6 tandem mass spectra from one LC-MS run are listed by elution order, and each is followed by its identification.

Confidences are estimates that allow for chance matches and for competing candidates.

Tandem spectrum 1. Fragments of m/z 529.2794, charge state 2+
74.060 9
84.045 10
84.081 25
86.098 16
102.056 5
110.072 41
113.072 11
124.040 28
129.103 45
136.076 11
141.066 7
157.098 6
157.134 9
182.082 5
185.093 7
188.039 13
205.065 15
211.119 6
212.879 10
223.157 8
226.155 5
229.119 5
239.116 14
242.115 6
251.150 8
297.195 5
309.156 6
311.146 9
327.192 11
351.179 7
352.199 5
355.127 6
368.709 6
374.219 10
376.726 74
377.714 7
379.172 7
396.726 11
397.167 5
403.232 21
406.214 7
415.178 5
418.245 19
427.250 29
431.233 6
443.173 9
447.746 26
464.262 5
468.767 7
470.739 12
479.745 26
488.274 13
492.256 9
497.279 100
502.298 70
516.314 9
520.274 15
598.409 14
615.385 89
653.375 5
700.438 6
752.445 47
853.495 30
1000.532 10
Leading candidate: GM[Oxidation]THIVREV (prob. 99%)
Intensity explained: 65%
Taxon: Homo sapiens
Annotated peaks: 497.279: prec-CH4SO++ | 615.385: y5 | 376.726: y6++ | 502.298: y4 | 752.445: y6 | 110.072: imm. H | 853.495: y7 | 427.250: y7++ | 403.232: y3 | 418.245: y7-H2O++ | 86.098: imm. L/I | 205.065: b2 | 520.274: prec-H2O++ | 239.116: internal TH | 470.739: b8++ | 84.045: imm. E-H2O | 1000.532: y8 | 443.173: b4 | 74.060: imm. T | 492.256: y8-NH3++ | 223.157: internal HI-CO | 251.150: internal HI | 379.172: b4-CH4SO | 406.214: b7++ | 141.066: b2-CH4SO | 211.119: internal TH-CO | 242.115: b3-CH4SO | 352.199: internal THI | 102.056: imm. E | 415.178: a4 | 229.119: y2-H2O

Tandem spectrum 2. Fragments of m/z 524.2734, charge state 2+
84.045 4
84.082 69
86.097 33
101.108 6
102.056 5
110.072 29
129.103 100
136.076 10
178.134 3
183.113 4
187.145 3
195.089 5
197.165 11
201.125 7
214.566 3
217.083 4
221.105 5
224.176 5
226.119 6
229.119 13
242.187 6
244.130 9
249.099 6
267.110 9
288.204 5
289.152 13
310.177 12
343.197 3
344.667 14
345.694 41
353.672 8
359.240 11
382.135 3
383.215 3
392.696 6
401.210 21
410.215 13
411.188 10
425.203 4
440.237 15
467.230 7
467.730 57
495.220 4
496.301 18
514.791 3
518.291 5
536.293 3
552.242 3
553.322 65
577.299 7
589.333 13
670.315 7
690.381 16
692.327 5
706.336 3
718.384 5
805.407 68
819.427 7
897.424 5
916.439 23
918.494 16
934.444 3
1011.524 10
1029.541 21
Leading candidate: LDEHGHARI (prob. 99%)
Intensity explained: 45%
Taxon: Homo sapiens
Annotated peaks: 553.322: y5 | 467.730: y8++ | 345.694: y6++ | 86.097: imm. L/I | 110.072: imm. H | 916.439: b8 | 401.210: y7-H2O++ | 496.301: y4 | 690.381: y6 | 410.215: y7++ | 229.119: b2 | 359.240: y3 | 267.110: internal EH | 819.427: y7 | 201.125: a2 | 249.099: internal EH-H2O | 195.089: internal HG | 102.056: imm. E | 288.204: y2 | 495.220: b4 | 84.045: imm. E-H2O | 382.135: internal DEH | 934.444: y8 | 536.293: y5-NH3 | 552.242: b5

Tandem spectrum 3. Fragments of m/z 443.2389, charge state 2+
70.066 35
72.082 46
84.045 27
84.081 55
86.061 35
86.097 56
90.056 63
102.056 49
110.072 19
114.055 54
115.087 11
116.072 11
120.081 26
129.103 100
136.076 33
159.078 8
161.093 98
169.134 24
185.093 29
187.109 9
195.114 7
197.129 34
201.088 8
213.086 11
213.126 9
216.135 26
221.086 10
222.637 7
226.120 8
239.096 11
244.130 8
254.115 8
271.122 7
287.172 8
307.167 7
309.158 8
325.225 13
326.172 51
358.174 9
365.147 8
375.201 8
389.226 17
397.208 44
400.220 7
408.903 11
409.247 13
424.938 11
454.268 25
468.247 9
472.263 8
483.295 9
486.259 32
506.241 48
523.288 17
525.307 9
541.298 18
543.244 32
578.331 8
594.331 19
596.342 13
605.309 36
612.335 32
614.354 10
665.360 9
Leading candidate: [Acetyl]-AASKPVEAA (prob. 99%)
Intensity explained: 49%
Taxon: Homo sapiens
Annotated peaks: 161.093: y2 | 90.056: y1 | 84.081: imm. K-NH3 | 114.055: b1 | 326.172: internal PVE | 102.056: imm. E | 72.082: imm. V | 397.208: internal PVEA | 70.066: imm. P | 86.061: a1 | 486.259: y5 | 185.093: b2 | 84.045: imm. E-H2O | 454.268: internal KPVE | 325.225: internal KPV | 596.342: b6 | 614.354: y6 | 468.247: y5-H2O | 578.331: b6-H2O | 244.130: a3 | 287.172: internal ASK | 254.115: b3-H2O | 400.220: b4

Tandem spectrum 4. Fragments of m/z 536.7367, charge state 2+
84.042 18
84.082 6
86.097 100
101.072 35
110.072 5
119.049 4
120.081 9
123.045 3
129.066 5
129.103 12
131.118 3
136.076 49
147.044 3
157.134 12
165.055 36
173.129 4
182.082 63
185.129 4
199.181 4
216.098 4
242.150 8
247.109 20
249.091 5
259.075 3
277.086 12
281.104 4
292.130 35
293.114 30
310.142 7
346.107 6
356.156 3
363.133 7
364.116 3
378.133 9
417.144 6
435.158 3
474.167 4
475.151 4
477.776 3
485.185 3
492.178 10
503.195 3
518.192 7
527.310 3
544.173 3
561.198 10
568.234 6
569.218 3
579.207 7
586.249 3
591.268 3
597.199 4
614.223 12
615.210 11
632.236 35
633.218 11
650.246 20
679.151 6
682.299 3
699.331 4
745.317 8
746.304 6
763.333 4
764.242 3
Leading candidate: NTM[Oxidation]ESALQY (prob. 99%)
Intensity explained: 71%
Taxon: Homo sapiens
Annotated peaks: 86.097: imm. L/I | 182.082: y1 | 136.076: imm. Y | 632.236: b6-H2O | 292.130: y2-H2O | 101.072: imm. Q | 293.114: y2-NH3 | 650.246: b6 | 277.086: internal M[Oxidation]E | 157.134: internal AL-CO | 633.218: b6-NH3 | 561.198: b5-H2O | 492.178: b4 | 378.133: internal TM[Oxidation]E | 745.317: b7-H2O | 242.150: internal LQ | 579.207: b5 | 363.133: b3 | 310.142: y2 | 746.304: b7-NH3 | 346.107: b3-NH3 | 249.091: internal TM[Oxidation] | 474.167: b4-H2O | 699.331: b7-CH4SO | 763.333: b7 | 216.098: b2 | 185.129: internal AL | 475.151: b4-NH3 | 586.249: b6-CH4SO | 364.116: internal M[Oxidation]ES | 259.075: internal M[Oxidation]E-H2O | 435.158: internal M[Oxidation]ESA

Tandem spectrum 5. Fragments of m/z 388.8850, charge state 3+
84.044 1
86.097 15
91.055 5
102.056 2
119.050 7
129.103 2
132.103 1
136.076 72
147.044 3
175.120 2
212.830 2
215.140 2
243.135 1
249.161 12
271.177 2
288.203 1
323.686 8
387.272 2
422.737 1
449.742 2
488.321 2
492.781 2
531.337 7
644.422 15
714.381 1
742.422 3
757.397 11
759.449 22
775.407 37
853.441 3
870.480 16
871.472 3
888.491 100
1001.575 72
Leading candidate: YLEDRTVRL (prob. 99%)
Intensity explained: 79%
Annotated peaks: 888.491: y7 | 1001.575: y8 | 136.076: imm. Y | 759.449: y6 | 870.480: y7-H2O | 644.422: y5 | 86.097: imm. L/I | 249.161: a2 | 742.422: y6-NH3 | 871.472: y7-NH3 | 488.321: y4 | 492.781: y8-NH3++ | 215.140: internal LE-CO | 271.177: y2-NH3 | 387.272: y3 | 102.056: imm. E | 288.203: y2 | 132.103: y1 | 84.044: imm. E-H2O | 243.135: internal LE

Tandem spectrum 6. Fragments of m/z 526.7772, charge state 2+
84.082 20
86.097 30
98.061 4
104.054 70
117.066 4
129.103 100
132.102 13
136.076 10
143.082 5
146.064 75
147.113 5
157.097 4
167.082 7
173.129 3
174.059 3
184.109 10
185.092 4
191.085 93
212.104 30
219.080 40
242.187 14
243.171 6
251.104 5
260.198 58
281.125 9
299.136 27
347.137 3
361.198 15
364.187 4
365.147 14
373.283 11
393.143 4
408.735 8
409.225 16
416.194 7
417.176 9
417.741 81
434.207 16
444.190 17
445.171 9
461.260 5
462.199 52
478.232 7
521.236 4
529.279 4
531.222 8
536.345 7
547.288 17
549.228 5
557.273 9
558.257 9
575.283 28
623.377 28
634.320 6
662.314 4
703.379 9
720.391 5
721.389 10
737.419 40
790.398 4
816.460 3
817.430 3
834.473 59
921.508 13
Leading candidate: MSPNSYIKL (prob. 99%)
Intensity explained: 70%
Taxon: Homo sapiens
Annotated peaks: 191.085: a2 | 417.741: y7++ | 104.054: imm. M | 834.473: y7 | 260.198: y2 | 462.199: internal PNSY | 219.080: b2 | 737.419: y6 | 212.104: internal PN | 86.097: imm. L/I | 575.283: internal PNSYI | 623.377: y5 | 299.136: internal SPN | 84.082: imm. K-NH3 | 409.225: y7-NH3++ | 242.187: y2-H2O | 365.147: internal NSY | 132.102: y1 | 921.508: y8 | 373.283: y3 | 184.109: internal PN-CO | 136.076: imm. Y | 281.125: internal SPN-H2O | 703.379: internal PNSYIK | 408.735: y7-H2O++ | 536.345: y4 | 478.232: internal NSYI | 167.082: internal SP-H2O | 243.171: y2-NH3 | 251.104: internal SY | 720.391: y6-NH3 | 461.260: y8++ | 157.097: internal SP-CO | 364.187: internal SYI | 185.092: internal SP | 347.137: internal NSY-H2O | 816.460: y7-H2O

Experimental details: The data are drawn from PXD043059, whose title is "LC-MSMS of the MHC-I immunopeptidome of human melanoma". Biological source: Homo sapiens. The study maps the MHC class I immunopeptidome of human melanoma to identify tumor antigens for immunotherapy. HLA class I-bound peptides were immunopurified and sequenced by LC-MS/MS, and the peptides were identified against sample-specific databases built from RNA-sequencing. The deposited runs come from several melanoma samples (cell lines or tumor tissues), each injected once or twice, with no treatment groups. Sample details: extract: MHC class I immunoprecipitated peptides. Enzyme field: none; sample not digested. These spectra were measured on orbitrap.